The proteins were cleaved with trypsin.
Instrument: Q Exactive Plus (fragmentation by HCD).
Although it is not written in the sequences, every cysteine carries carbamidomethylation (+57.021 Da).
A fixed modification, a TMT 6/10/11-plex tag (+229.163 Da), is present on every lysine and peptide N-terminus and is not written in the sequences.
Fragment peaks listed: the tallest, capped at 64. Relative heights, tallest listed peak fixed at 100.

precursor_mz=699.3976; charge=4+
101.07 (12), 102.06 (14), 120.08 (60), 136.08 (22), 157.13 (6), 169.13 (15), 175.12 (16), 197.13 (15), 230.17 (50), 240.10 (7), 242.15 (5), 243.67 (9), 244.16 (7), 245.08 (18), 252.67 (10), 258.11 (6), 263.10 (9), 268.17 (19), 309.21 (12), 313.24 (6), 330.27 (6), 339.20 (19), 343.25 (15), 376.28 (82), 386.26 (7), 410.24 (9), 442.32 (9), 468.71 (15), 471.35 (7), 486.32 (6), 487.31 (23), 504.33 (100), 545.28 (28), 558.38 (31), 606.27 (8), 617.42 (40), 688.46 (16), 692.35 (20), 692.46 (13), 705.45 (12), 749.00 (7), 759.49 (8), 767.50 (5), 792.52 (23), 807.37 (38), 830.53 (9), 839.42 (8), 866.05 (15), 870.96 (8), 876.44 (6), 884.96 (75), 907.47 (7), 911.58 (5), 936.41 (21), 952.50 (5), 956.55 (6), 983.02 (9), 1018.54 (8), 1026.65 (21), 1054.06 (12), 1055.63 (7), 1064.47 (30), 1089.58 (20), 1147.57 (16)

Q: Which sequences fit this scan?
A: {"EGEFDEQFSLKPVAAALQK": 0.99}

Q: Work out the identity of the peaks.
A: imm. Q = 101.07, imm. E = 102.06, imm. F = 120.08, internal PV-28 = 169.13, internal PV = 197.13, cleaved tag = 230.17, internal EQ-18 = 240.10, internal LQ = 242.15, y2-17^2 = 244.16, internal DE = 245.08, y2^2 = 252.67, internal EQ = 258.11, internal FD = 263.10, internal PVA = 268.17, y3^2 = 309.21, internal PVAA = 339.20, y1 = 376.28, internal PVAAA = 410.24, internal LK = 471.35, y2-18 = 486.32, y2-17 = 487.31, y2 = 504.33, b3 = 545.28, internal SLK = 558.38, y3 = 617.42, y4 = 688.46, b4 = 692.35, y9^2 = 692.46, internal FSLK = 705.45, y10^2 = 749.00, y5 = 759.49, y11^2 = 792.52, b5 = 807.37, y6 = 830.53, y12^2 = 866.05, b11-17^2 = 876.44, b11^2 = 884.96, b6 = 936.41, b13^2 = 983.02, b14^2 = 1018.54, y8 = 1026.65, b15^2 = 1054.06, b7 = 1064.47, b16^2 = 1089.58

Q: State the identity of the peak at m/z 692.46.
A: m/z 692.46 is due to y9^2, that is, the last 9 residues (KPVAAALQK), charge 2+.

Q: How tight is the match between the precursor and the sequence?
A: Since the calculated m/z is 699.3953, the error works out to +3.3 ppm.